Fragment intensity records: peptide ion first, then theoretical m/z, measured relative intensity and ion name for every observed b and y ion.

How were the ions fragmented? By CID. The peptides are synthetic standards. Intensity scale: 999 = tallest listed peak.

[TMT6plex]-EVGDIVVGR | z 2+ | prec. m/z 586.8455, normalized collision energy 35
MZ=175.119|INT=20 y1
MZ=232.140|INT=20 y2
MZ=331.209|INT=80 y3
MZ=359.213|INT=170 b1
MZ=430.277|INT=50 y4
MZ=458.281|INT=80 b2
MZ=515.303|INT=40 b3
MZ=543.361|INT=999 y5
MZ=630.330|INT=999 b4
MZ=658.388|INT=20 y6
MZ=715.410|INT=100 y7
MZ=743.414|INT=170 b5
MZ=814.478|INT=180 y8
MZ=842.482|INT=220 b6
MZ=941.551|INT=110 b7
MZ=998.572|INT=70 b8

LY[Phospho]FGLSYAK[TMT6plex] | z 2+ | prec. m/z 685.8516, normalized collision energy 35
MZ=357.121|INT=420 b2
MZ=376.276|INT=739 y1
MZ=434.260|INT=10 y6^2
MZ=447.313|INT=779 y2
MZ=504.189|INT=230 b3
MZ=507.795|INT=80 y7^2
MZ=561.211|INT=170 b4
MZ=610.376|INT=589 y3
MZ=629.310|INT=70 y8^2
MZ=674.295|INT=559 b5
MZ=697.408|INT=999 y4
MZ=761.327|INT=140 b6
MZ=810.492|INT=120 y5
MZ=867.514|INT=340 y6
MZ=924.390|INT=250 b7
MZ=995.427|INT=280 b8
MZ=1014.582|INT=500 y7

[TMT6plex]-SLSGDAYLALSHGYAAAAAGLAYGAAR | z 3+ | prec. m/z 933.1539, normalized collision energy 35
MZ=317.202|INT=28 b1
MZ=374.215|INT=28 y4
MZ=425.233|INT=14 y9^2
MZ=430.286|INT=83 b2
MZ=460.751|INT=55 y10^2
MZ=496.270|INT=14 y11^2
MZ=517.318|INT=55 b3
MZ=531.788|INT=42 y12^2
MZ=537.278|INT=69 y5
MZ=574.340|INT=55 b4
MZ=608.315|INT=166 y6
MZ=648.838|INT=69 y14^2
MZ=677.349|INT=42 y15^2
MZ=689.367|INT=375 b5
MZ=721.399|INT=139 y7
MZ=722.885|INT=125 b12^2
MZ=745.879|INT=222 y16^2
MZ=751.396|INT=583 b13^2
MZ=760.404|INT=278 b6
MZ=778.421|INT=430 y8
MZ=789.395|INT=166 y17^2
MZ=832.928|INT=541 b14^2
MZ=845.937|INT=180 y18^2
MZ=849.458|INT=402 y9
MZ=868.446|INT=999 b15^2
MZ=881.455|INT=194 y19^2
MZ=903.965|INT=805 b16^2
MZ=920.495|INT=319 y10
MZ=923.467|INT=291 b7
MZ=937.997|INT=14 y20^2
MZ=939.483|INT=278 b17^2
MZ=975.002|INT=333 b18^2
MZ=991.532|INT=500 y11
MZ=1010.521|INT=375 b19^2
MZ=1019.529|INT=55 y21^2
MZ=1036.551|INT=222 b8
MZ=1039.031|INT=180 b20^2
MZ=1055.047|INT=139 y22^2
MZ=1062.569|INT=541 y12
MZ=1095.573|INT=208 b21^2
MZ=1107.588|INT=291 b9
MZ=1112.561|INT=83 y23^2
MZ=1131.092|INT=153 b22^2
MZ=1133.606|INT=500 y13
MZ=1141.072|INT=69 y24^2
MZ=1184.588|INT=97 y25^2
MZ=1212.624|INT=139 b23^2
MZ=1220.672|INT=305 b10
MZ=1241.130|INT=83 y26^2
MZ=1276.653|INT=83 b25^2
MZ=1296.670|INT=291 y14
MZ=1307.704|INT=208 b11
MZ=1312.171|INT=83 b26^2
MZ=1353.691|INT=583 y15
MZ=1444.763|INT=28 b12
MZ=1490.750|INT=153 y16
MZ=1501.785|INT=14 b13
MZ=1577.782|INT=97 y17
MZ=1690.866|INT=42 y18

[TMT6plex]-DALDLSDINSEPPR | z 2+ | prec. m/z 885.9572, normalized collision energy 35
MZ=345.197|INT=210 b1
MZ=369.224|INT=430 y3
MZ=416.234|INT=140 b2
MZ=498.267|INT=20 y4
MZ=529.318|INT=150 b3
MZ=585.299|INT=40 y5
MZ=644.345|INT=999 b4
MZ=699.342|INT=70 y6
MZ=757.429|INT=150 b5
MZ=812.426|INT=889 y7
MZ=844.461|INT=90 b6
MZ=927.453|INT=80 y8
MZ=959.488|INT=769 b7
MZ=1014.485|INT=170 y9
MZ=1072.572|INT=90 b8
MZ=1127.569|INT=759 y10
MZ=1186.615|INT=70 b9
MZ=1242.596|INT=180 y11
MZ=1273.647|INT=50 b10
MZ=1355.680|INT=100 y12
MZ=1402.690|INT=460 b11
MZ=1426.717|INT=160 y13
MZ=1499.743|INT=10 b12
MZ=1596.795|INT=20 b13

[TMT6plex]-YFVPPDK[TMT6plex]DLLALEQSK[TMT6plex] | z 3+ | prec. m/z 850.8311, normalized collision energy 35
MZ=376.276|INT=60 y1
MZ=393.234|INT=170 b1
MZ=463.308|INT=90 y2
MZ=540.302|INT=460 b2
MZ=591.366|INT=180 y3
MZ=639.370|INT=719 b3
MZ=653.384|INT=30 b7^2
MZ=710.897|INT=639 b8^2
MZ=720.409|INT=210 y4
MZ=736.423|INT=10 b4
MZ=767.440|INT=140 b9^2
MZ=801.995|INT=629 y10^2
MZ=823.982|INT=210 b10^2
MZ=833.476|INT=160 b5
MZ=859.500|INT=160 b11^2
MZ=904.530|INT=220 y6
MZ=908.035|INT=50 y12^2
MZ=916.042|INT=140 b12^2
MZ=948.503|INT=370 b6
MZ=956.561|INT=999 y13^2
MZ=980.563|INT=130 b13^2
MZ=1006.096|INT=180 y14^2
MZ=1017.614|INT=90 y7
MZ=1044.593|INT=50 b14^2
MZ=1079.630|INT=160 y15^2
MZ=1088.109|INT=50 b15^2
MZ=1130.698|INT=260 y8
MZ=1245.725|INT=20 y9
MZ=1420.788|INT=10 b8
MZ=1717.993|INT=10 b11
MZ=1912.116|INT=20 y13

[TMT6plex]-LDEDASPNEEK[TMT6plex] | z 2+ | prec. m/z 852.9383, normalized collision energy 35
MZ=343.254|INT=60 b1
MZ=376.276|INT=160 y1
MZ=458.281|INT=360 b2
MZ=505.318|INT=190 y2
MZ=559.780|INT=40 y8^2
MZ=587.324|INT=110 b3
MZ=634.361|INT=60 y3
MZ=702.351|INT=999 b4
MZ=748.404|INT=50 y4
MZ=773.388|INT=230 b5
MZ=845.457|INT=210 y5
MZ=860.420|INT=130 b6
MZ=932.489|INT=230 y6
MZ=957.473|INT=10 b7
MZ=1003.526|INT=779 y7
MZ=1071.516|INT=50 b8
MZ=1118.553|INT=130 y8
MZ=1200.558|INT=140 b9
MZ=1247.595|INT=260 y9
MZ=1329.601|INT=150 b10
MZ=1362.622|INT=110 y10

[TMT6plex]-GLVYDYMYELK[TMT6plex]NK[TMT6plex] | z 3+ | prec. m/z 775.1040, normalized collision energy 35
MZ=287.192|INT=371 b1
MZ=376.276|INT=461 y1
MZ=400.276|INT=653 b2
MZ=424.292|INT=295 y3^2
MZ=480.834|INT=999 y4^2
MZ=490.319|INT=704 y2
MZ=499.344|INT=692 b3
MZ=545.355|INT=295 y5^2
MZ=626.887|INT=307 y6^2
MZ=662.407|INT=371 b4
MZ=692.407|INT=602 y7^2
MZ=777.434|INT=243 b5
MZ=831.452|INT=525 y9^2
MZ=847.577|INT=397 y3
MZ=912.984|INT=717 y10^2
MZ=917.497|INT=807 b11^2
MZ=940.498|INT=525 b6
MZ=960.661|INT=448 y4
MZ=962.518|INT=512 y11^2
MZ=974.518|INT=410 b12^2
MZ=1019.060|INT=141 y12^2
MZ=1071.538|INT=448 b7
MZ=1089.703|INT=230 y5
MZ=1234.602|INT=64 b8
MZ=1252.767|INT=102 y6
MZ=1363.644|INT=333 b9
MZ=1383.807|INT=26 y7
MZ=1476.728|INT=64 b10

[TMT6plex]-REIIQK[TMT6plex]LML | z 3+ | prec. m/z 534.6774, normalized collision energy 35
MZ=193.639|INT=50 b1^2
MZ=258.161|INT=250 b2^2
MZ=263.142|INT=100 y2
MZ=314.703|INT=150 b3^2
MZ=371.245|INT=150 b4^2
MZ=386.271|INT=50 b1
MZ=435.274|INT=300 b5^2
MZ=515.314|INT=100 b2
MZ=613.903|INT=750 b6^2
MZ=628.398|INT=50 b3
MZ=670.445|INT=999 b7^2
MZ=733.484|INT=250 y4
MZ=735.965|INT=750 b8^2
MZ=741.482|INT=100 b4
MZ=861.543|INT=200 y5
MZ=869.541|INT=50 b5
MZ=974.627|INT=50 y6
MZ=1087.711|INT=100 y7

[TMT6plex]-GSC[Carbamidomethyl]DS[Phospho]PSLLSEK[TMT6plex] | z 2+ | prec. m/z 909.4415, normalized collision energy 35
MZ=287.192|INT=10 b1
MZ=374.224|INT=10 b2
MZ=376.276|INT=170 y1
MZ=505.318|INT=60 y2
MZ=534.254|INT=90 b3
MZ=592.350|INT=100 y3
MZ=642.818|INT=20 y9^2
MZ=649.281|INT=999 b4
MZ=705.434|INT=160 y4
MZ=722.833|INT=60 y10^2
MZ=766.349|INT=20 y11^2
MZ=816.280|INT=500 b5
MZ=818.518|INT=60 y5
MZ=1002.603|INT=659 y7
MZ=1113.448|INT=30 b8
MZ=1169.602|INT=100 y8
MZ=1226.533|INT=60 b9
MZ=1284.629|INT=30 y9
MZ=1313.565|INT=10 b10
MZ=1442.607|INT=40 b11

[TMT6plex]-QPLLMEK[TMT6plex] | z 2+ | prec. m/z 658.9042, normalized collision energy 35
MZ=358.229|INT=519 b1
MZ=375.225|INT=20 y4^2
MZ=376.276|INT=150 y1
MZ=455.282|INT=20 b2
MZ=480.293|INT=50 y6^2
MZ=505.318|INT=90 y2
MZ=568.366|INT=70 b3
MZ=636.359|INT=280 y3
MZ=681.450|INT=70 b4
MZ=749.443|INT=80 y4
MZ=812.490|INT=50 b5
MZ=862.527|INT=30 y5
MZ=941.533|INT=120 b6
MZ=959.580|INT=999 y6

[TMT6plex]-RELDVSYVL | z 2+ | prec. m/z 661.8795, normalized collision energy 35
MZ=231.170|INT=20 y2
MZ=372.216|INT=240 b4^2
MZ=386.271|INT=20 b1
MZ=421.750|INT=50 b5^2
MZ=465.266|INT=110 b6^2
MZ=515.314|INT=20 b2
MZ=546.798|INT=879 b7^2
MZ=580.334|INT=10 y5
MZ=596.332|INT=999 b8^2
MZ=628.398|INT=20 b3
MZ=743.425|INT=120 b4
MZ=842.493|INT=40 b5
MZ=929.525|INT=70 b6
MZ=1092.589|INT=180 b7
MZ=1191.657|INT=20 b8